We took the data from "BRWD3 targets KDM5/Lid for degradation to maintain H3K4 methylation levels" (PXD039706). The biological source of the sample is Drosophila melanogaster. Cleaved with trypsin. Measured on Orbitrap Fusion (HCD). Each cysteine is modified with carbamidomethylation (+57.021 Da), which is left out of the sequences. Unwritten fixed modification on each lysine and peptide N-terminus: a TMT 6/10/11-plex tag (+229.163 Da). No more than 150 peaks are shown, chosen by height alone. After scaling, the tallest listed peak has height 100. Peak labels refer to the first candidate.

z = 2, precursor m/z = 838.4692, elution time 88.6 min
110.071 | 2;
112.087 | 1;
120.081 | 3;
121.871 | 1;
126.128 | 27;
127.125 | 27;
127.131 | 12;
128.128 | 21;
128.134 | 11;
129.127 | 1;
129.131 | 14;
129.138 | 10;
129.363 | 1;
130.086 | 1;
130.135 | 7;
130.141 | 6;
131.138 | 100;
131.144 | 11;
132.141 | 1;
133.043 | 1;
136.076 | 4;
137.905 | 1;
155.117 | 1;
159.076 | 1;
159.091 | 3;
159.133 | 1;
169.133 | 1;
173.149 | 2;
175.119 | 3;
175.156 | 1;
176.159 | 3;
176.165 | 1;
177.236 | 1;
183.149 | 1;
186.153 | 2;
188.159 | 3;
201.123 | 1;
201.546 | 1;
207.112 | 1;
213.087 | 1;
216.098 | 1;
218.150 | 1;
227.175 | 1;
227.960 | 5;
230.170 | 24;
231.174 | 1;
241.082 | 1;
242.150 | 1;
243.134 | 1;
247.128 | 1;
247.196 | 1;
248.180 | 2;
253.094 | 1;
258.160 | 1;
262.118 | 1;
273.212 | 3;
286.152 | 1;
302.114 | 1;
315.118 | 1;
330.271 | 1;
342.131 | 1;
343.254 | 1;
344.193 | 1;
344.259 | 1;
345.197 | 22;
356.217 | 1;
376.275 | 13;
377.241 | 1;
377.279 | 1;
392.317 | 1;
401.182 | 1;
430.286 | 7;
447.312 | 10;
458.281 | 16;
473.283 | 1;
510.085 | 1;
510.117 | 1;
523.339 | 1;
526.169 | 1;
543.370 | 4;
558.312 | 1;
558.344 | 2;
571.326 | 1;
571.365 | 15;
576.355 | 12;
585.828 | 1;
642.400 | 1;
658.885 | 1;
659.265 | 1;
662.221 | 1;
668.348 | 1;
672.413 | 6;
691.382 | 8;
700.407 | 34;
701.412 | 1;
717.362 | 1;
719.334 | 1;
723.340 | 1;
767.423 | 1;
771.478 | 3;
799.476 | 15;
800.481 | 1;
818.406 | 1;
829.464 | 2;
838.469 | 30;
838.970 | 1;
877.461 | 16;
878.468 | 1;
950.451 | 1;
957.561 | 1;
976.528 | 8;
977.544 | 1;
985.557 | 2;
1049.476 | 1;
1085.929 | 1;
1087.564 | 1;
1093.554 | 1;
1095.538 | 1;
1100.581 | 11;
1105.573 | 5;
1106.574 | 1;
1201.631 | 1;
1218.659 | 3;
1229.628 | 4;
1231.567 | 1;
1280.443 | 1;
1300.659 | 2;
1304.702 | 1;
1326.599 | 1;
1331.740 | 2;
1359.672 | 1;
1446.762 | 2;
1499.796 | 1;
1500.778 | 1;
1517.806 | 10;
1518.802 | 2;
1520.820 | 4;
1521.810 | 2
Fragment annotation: 376.275 = y1; 447.312 = y2; 576.355 = y3; 691.382 = y4; 877.461 = y5; 976.528 = y6; 1105.573 = y7; 1218.659 = y8; 1331.740 = y9; 345.197 = b1; 458.281 = b2; 571.365 = b3; 700.407 = b4; 799.476 = b5; 985.557 = b6; 1100.581 = b7; 1229.628 = b8; 1300.659 = b9; 558.344 = y3-18; 1087.564 = y7-18; 1201.631 = y8-17; 430.286 = a2; 543.370 = a3; 672.413 = a4; 771.478 = a5; 957.561 = a6; 829.464 = parent-18(2+); 838.469 = parent(2+); 227.175 = int(LL); 243.134 = int(LE); 302.114 = int(WD); 356.217 = int(LLE); 401.182 = int(VWD); 159.091 = immonium W; 230.170 = cleaved tag; 126.128 = reporter ion; 127.125 = reporter ion; 127.131 = reporter ion; 128.128 = reporter ion; 128.134 = reporter ion; 129.127 = reporter ion; 129.131 = reporter ion; 129.138 = reporter ion; 130.135 = reporter ion; 130.141 = reporter ion; 131.138 = reporter ion; 131.144 = reporter ion; 132.141 = reporter ion iso1; 231.174 = cleaved tag iso1; 377.279 = y1 iso1; 701.412 = b4 iso1; 800.481 = b5 iso1; 838.970 = parent(2+) iso1; 878.468 = y5 iso1; 1106.574 = y7 iso1
Rank 1: DLLEVWDEAK
Conf.: 0.99
Mods: only the fixed ones
Monoisotopic mass: 1674.9234 Da
Precursor mass error: +0.2 ppm
Intensity explained: 85%
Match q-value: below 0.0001
Protein's organism: Drosophila melanogaster
Measured neutral mass: 1674.924 Da